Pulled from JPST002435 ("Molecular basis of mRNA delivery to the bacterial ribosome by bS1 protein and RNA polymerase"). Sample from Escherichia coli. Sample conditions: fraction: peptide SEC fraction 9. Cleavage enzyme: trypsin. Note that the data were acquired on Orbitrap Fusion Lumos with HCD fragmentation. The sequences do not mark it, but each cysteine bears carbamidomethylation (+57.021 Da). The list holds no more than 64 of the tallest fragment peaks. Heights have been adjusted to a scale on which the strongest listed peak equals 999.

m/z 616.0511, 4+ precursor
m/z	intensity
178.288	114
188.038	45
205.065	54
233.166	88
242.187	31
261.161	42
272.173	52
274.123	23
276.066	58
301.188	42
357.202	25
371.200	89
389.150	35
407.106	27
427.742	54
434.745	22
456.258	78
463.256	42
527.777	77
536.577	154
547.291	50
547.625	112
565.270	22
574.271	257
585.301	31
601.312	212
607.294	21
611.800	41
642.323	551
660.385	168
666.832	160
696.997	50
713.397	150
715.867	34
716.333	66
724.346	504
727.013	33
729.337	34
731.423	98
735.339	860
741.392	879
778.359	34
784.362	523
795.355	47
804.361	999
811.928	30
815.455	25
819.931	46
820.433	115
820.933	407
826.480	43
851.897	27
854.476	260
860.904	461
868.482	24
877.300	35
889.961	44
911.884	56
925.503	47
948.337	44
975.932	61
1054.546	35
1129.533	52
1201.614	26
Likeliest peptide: RALDEGVICDMFEGHAPYKPR
Certainty: 0.99
Modified residues: only the fixed ones
Molecular formula: C107H165N31O32S2
Calculated mass: 2460.1678 Da
Precursor mass error: +3.0 ppm
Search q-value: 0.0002
Protein match: Uncharacterized protein YjjI (yjjI, P37342)
Residues: 50-70
Observed mass: 2460.175 Da
Fragment assignments:
804.36 y13++
741.39 b7
642.32 b6
724.35 y12++
860.90 y14++
854.48 b8
574.27 y14+++
601.31 y10++
660.39 y5
666.83 y11++
536.58 y13+++
713.40 a7
731.42 y6
371.20 b7++
456.26 b4
527.78 y9++
276.07 int(CD)
427.74 b8++
272.17 y2
1129.53 b10
925.50 y8
795.36 y13-H2O++
826.48 a8
463.26 y8++
611.80 precursor-NH3++++
1054.55 y9
389.15 int(ICD)
585.30 b5
851.90 y14-H2O++
407.11 int(CDM)
1201.61 y10
868.48 y7
274.12 int(IC)
434.75 y7++
565.27 b10++
607.29 y15+++